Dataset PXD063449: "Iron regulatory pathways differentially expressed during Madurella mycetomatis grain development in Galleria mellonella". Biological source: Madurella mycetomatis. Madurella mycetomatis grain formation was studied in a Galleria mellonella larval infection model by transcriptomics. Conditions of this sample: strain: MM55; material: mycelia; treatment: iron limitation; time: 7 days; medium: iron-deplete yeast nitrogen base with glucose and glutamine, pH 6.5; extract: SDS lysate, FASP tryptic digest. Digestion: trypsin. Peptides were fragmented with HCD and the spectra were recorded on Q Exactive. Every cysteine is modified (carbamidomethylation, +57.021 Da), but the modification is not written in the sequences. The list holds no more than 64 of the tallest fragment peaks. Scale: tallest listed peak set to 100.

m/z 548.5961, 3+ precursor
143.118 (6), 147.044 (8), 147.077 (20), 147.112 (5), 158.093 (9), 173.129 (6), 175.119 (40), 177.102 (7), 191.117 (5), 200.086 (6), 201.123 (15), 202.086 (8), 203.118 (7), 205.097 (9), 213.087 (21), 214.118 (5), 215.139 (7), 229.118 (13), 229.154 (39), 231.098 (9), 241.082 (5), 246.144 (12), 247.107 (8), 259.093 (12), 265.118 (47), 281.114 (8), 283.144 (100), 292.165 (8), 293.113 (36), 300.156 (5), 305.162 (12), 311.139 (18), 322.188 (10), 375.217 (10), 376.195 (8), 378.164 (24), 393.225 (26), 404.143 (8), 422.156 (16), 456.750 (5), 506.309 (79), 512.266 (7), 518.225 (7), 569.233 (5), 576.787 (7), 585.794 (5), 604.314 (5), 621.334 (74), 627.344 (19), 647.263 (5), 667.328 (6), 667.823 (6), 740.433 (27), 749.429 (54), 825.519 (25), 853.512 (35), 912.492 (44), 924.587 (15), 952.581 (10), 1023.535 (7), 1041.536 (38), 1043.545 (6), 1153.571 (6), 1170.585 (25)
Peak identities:
175.119,y1
322.188,y2
393.225,y3
506.309,y4
621.334,y5
749.429,y6
375.217,y6++
912.492,y7
456.750,y7++
1041.536,y8
1170.585,y9
585.794,y9++
667.328,y10++
311.139,b2
158.093,y1-NH3
305.162,y2-NH3
376.195,y3-NH3
604.314,y5-NH3
1023.535,y8-H2O
512.266,y8-H2O++
576.787,y9-H2O++
283.144,a2
201.123,DI-CO internal
229.118,DI internal
231.098,EE-CO internal
241.082,EE-H2O internal
259.093,EE internal
265.118,YE-CO internal
292.165,YK internal
293.113,YE internal
300.156,DIA internal
404.143,YEE-H2O internal
422.156,YEE internal
Peptide call: YFYEEYKDIAFR
Chance of being right: 0.99
Formula: C80H106N16O22
Calculated mass: 1642.7668 Da
Error: -0.2 ppm
Bonds covered: 10 of 11
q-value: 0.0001
Source protein: Isoleucine--tRNA ligase, cytoplasmic (MMYC01_202023, A0A175WCW8)